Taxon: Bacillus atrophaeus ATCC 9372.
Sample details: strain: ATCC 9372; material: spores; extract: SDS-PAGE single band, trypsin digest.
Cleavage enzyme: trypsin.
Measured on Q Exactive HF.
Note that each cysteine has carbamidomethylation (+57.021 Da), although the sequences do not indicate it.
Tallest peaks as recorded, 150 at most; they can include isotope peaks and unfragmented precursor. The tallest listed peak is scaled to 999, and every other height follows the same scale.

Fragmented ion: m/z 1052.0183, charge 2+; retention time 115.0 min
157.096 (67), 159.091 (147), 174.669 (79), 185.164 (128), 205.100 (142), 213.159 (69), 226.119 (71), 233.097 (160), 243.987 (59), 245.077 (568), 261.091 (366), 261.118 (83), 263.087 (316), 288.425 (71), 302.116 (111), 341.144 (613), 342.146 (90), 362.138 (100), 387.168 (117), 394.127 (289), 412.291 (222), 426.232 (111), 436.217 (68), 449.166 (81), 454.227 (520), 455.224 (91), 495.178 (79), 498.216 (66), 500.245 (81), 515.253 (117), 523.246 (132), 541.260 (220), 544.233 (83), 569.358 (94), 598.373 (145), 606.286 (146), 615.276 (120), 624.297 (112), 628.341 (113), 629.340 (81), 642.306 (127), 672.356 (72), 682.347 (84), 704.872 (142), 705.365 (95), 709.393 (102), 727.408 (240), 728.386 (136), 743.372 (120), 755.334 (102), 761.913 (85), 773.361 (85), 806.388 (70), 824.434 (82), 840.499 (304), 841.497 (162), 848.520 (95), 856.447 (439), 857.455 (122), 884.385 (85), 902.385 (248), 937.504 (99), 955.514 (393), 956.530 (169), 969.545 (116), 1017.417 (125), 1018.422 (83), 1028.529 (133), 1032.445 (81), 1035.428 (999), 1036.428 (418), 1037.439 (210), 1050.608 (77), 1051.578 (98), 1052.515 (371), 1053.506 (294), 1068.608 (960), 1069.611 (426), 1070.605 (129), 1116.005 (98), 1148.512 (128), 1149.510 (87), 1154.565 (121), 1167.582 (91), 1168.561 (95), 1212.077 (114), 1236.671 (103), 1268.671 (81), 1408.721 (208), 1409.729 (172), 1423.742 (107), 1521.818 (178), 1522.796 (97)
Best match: VLKAWELDLPAGDLSTMED, 99%
Modified residues: none
Calculated monoisotopic mass: 2102.0242 Da
Precursor error: -1.0 ppm
Bond coverage: 12 of 18
Order taken from the database: V1-L2, K3-A4, P10-D13, E18-D19
Annotated peaks:
263.087 → y2+
394.127 → y3+
495.178 → y4+
1035.428 → y10+
1148.512 → y11+
213.159 → b2+
412.291 → b4+
598.373 → b5+
727.408 → b6+
840.499 → b7+
955.514 → b8+
1068.608 → b9+
1408.721 → b13+
704.872 → b13++
1521.818 → b14+
245.077 → y2-H2O+
1017.417 → y10-H2O+
709.393 → b6-H2O+
937.504 → b8-H2O+
185.164 → a2+
205.100 → internal TM-CO
226.119 → internal PAG
233.097 → internal TM
261.091 → internal ME
341.144 → internal PAGD
362.138 → internal TME
387.168 → internal AWE
449.166 → internal STME
454.227 → internal PAGDL
541.260 → internal PAGDLS
159.091 → imm W
342.146 → internal PAGD 13C
841.497 → b7+ 13C
1018.422 → y10-H2O+ 13C
1036.428 → y10+ 13C
1037.439 → y10+ 13C2
1069.611 → b9+ 13C
1070.605 → b9+ 13C2
1149.510 → y11+ 13C
1409.729 → b13+ 13C